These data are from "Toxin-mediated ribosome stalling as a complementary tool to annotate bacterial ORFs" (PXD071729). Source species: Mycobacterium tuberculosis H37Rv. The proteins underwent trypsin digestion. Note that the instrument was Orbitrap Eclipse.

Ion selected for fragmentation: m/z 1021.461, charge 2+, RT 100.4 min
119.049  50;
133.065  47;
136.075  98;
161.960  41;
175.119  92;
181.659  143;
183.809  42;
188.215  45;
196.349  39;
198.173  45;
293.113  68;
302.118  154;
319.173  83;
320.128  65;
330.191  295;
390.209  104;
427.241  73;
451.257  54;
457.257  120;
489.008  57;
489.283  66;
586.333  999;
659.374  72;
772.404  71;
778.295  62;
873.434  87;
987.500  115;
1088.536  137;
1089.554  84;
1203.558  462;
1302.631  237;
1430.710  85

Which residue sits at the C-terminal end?
Residue: arginine (R).

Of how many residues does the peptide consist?
Its length is 19 residues.

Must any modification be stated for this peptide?
No modifications to list.

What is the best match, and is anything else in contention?
TSMYEQVDTNTADPVAGSR
Estimated confidence: confident, 99%

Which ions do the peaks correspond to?
136.08 Y immonium | 175.12 y1 | 293.11 internal YE | 302.12 b3-H2O | 319.17 y3 | 320.13 b3 | 390.21 y4 | 489.28 y5 | 586.33 y6 | 772.40 y8 | 873.43 y9 | 987.50 y10 | 1088.54 y11 | 1203.56 y12 | 1302.63 y13 | 1430.71 y14